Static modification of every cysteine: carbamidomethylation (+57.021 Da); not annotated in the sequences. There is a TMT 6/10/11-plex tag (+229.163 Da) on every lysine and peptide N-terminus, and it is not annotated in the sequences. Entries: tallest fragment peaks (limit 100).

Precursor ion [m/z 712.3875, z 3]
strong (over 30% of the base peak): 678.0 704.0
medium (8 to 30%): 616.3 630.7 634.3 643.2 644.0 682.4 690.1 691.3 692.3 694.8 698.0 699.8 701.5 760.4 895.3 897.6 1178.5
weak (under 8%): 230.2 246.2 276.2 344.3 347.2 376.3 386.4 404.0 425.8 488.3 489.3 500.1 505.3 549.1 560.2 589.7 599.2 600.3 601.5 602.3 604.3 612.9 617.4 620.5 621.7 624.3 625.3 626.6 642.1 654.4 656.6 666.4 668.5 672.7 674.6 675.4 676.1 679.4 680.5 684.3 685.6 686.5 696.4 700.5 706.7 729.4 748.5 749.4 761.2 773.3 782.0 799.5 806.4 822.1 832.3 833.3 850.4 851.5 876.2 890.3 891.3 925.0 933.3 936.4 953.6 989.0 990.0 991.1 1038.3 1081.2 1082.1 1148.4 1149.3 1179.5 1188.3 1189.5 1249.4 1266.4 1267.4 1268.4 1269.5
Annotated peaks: 246.2 [y2 +AR]; 347.2 [y3 +T]; 616.3 [y6 +PGD]; 729.4 [y7 +L]; 643.2 [y13^2]; 386.4 [b1 +R]; 749.4 [b4 +TYV]; 850.4 [b5 +T]; 630.7 [b10^2]; 704.0 [b11^2 +F]; 760.4 [b12^2 +L]; 895.3 [b15^2 +PGD]; 634.3 [y13-18^2]; 694.8 [b11-18^2]; 617.4 [y6+i]; 851.5 [b5+i]
Potential peptides:
* RTYVTPPGTGFLPGDTAR | 99%
Molecular formula: C93[13C]4H152N25[15N]O28 | Monoisotopic mass: 2134.1374 Da | Precursor mass error: +1.5 ppm | Cleavages seen: 8 of 17 | Organism: Homo sapiens | Stretches of unproven order: T2-V4, P6-G10, P13-D15, A17-R18

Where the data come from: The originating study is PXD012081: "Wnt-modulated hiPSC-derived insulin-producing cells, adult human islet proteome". Species of origin: Homo sapiens. Sample conditions: run type: fraction series; material: hiPSC-derived pancreatic endocrine cells and adult pancreatic islets (mixed in TMT pool); extract: basic pH reversed-phase peptide fraction. The proteins were cleaved with trypsin. Peptides were fragmented with CID and the spectra were recorded on Orbitrap Fusion. MS2 resolution: low (0.5 m/z tolerance).